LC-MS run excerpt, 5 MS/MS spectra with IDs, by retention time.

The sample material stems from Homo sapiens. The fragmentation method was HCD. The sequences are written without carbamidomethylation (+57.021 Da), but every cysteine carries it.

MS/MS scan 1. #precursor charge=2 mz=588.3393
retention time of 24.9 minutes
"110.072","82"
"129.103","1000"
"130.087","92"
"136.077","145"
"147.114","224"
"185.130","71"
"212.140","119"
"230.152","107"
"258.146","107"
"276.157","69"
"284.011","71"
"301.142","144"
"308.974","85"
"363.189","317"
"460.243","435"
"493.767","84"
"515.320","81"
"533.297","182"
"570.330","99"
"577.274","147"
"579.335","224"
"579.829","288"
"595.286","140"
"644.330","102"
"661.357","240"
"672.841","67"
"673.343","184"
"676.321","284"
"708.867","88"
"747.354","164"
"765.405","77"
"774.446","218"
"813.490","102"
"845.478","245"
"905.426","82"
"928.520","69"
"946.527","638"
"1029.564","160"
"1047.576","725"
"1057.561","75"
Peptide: KTTAIQGISEK (99%)
Intensity explained: 69%
Backbone bonds with an ion: 9 of 10
Protein match: Rho GTPase-activating protein 7 (DLC1, Q96QB1)
Observed mass: 1174.664 Da
Fragment ions: 147.114 = y1, 276.157 = y2, 363.189 = y3, 533.297 = y5, 661.357 = y6, 774.446 = y7, 845.478 = y8, 946.527 = y9, 1047.576 = y10, 230.152 = b2, 515.320 = b5, 813.490 = b8, 1029.564 = b10, 129.103 = y1-H2O, 130.087 = y1-NH3, 258.146 = y2-H2O, 644.330 = y6-NH3, 928.520 = y9-H2O, 212.140 = b2-H2O, 579.335 = precursor-H2O++, 579.829 = precursor-NH3++, 185.130 = int. AI

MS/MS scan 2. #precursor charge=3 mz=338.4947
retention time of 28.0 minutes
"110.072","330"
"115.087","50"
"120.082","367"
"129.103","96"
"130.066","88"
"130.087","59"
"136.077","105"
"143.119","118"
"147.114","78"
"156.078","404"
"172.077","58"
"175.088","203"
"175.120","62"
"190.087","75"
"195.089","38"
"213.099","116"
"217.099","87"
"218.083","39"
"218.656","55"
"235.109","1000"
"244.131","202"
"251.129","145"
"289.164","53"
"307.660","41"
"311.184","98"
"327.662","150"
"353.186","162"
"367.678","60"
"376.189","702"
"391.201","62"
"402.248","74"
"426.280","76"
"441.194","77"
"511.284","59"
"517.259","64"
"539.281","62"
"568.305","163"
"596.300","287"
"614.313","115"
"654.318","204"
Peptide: DFPGRPMGH (99%)
Intensity explained: 64%
Backbone bonds with an ion: 5 of 8
Protein match: Rho GTPase-activating protein 7 (DLC1, Q96QB1)
Observed mass: 1012.462 Da
Fragment ions: 156.078 = y1, 213.099 = y2, 441.194 = y4, 654.318 = y6, 327.662 = y6++, 376.189 = y7++, 251.129 = y7+++, 195.089 = y2-H2O, 367.678 = y7-NH3++, 235.109 = a2, 311.184 = int. PGR, 539.281 = int. PGRPM, 596.300 = int. PGRPMG, 110.072 = immonium H, 120.082 = immonium F

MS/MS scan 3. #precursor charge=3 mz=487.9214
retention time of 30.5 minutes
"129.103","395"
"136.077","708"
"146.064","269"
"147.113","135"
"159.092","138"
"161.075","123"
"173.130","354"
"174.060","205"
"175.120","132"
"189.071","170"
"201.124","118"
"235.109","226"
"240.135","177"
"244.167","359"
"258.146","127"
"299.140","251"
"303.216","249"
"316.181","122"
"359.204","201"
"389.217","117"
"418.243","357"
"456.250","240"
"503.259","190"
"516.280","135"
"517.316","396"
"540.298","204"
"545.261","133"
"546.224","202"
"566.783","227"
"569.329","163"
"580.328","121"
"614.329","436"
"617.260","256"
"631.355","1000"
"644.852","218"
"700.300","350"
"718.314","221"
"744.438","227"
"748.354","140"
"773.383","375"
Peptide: (+42.01)-MEKDATLNVDRK (99%)
Intensity explained: 55%
Backbone bonds with an ion: 11 of 11
Protein match: Rho GTPase-activating protein 7 (DLC1, Q96QB1)
Observed mass: 1460.742 Da
Fragment ions: 147.113 = y1, 303.216 = y2, 418.243 = y3, 517.316 = y4, 631.355 = y5, 316.181 = y5++, 744.438 = y6, 516.280 = y9++, 580.328 = y10++, 644.852 = y11++, 174.060 = b1, 546.224 = b4, 617.260 = b5, 718.314 = b6, 129.103 = y1-H2O, 614.329 = y5-NH3, 700.300 = b6-H2O, 146.064 = a1, 240.135 = int. EK-H2O, 258.146 = int. EK

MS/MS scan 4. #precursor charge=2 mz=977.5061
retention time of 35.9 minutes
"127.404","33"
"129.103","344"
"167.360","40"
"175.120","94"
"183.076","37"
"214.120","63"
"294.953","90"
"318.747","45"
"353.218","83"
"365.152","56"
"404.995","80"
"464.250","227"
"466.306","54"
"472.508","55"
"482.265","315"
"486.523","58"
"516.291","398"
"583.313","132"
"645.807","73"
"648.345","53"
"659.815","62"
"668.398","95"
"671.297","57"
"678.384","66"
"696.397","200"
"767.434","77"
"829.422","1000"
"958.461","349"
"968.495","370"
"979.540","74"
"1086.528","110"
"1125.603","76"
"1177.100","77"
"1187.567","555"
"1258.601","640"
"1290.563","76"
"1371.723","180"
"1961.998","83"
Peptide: (-17.03)-QLKETLATQEPTDNQVR (99%)
Intensity explained: 73%
Backbone bonds with an ion: 10 of 16
Protein match: Rho GTPase-activating protein 7 (DLC1, Q96QB1)
Observed mass: 1952.998 Da
Fragment ions: 175.120 = y1, 516.291 = y4, 829.422 = y7, 958.461 = y8, 1086.528 = y9, 1187.567 = y10, 1258.601 = y11, 353.218 = b3, 482.265 = b4, 583.313 = b5, 696.397 = b6, 767.434 = b7, 464.250 = b4-H2O, 678.384 = b6-H2O, 668.398 = a6, 968.495 = precursor-H2O++

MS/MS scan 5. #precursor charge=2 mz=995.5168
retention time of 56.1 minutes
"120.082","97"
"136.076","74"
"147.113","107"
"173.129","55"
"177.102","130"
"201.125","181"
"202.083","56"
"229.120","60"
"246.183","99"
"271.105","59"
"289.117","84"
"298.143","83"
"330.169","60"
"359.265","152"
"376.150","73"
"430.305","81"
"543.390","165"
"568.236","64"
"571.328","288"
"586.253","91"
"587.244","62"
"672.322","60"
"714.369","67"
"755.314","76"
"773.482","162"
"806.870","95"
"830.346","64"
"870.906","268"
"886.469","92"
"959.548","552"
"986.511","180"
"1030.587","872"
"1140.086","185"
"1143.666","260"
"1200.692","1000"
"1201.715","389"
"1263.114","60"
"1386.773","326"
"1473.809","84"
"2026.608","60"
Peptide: Q(+0.98)VSSNSWGIAGETELALVK (95%); else QVSSN(+0.98)SWGIAGETELALVK (5%)
Intensity explained: 68%
Backbone bonds with an ion: 13 of 18
Protein match: Rho GTPase-activating protein 7 (DLC1, Q96QB1)
Observed mass: 1989.019 Da
Fragment ions (top candidate): 147.113 = y1, 246.183 = y2, 359.265 = y3, 430.305 = y4, 543.390 = y5, 773.482 = y7, 959.548 = y9, 1030.587 = y10, 1143.666 = y11, 1200.692 = y12, 1386.773 = y13, 1473.809 = y14, 229.120 = b2, 298.143 = b3-H2O, 586.253 = b6-H2O, 201.125 = a2, 986.511 = precursor-H2O++, 202.083 = int. SN, 271.105 = int. SSN-H2O, 289.117 = int. SSN, 376.150 = int. SSNS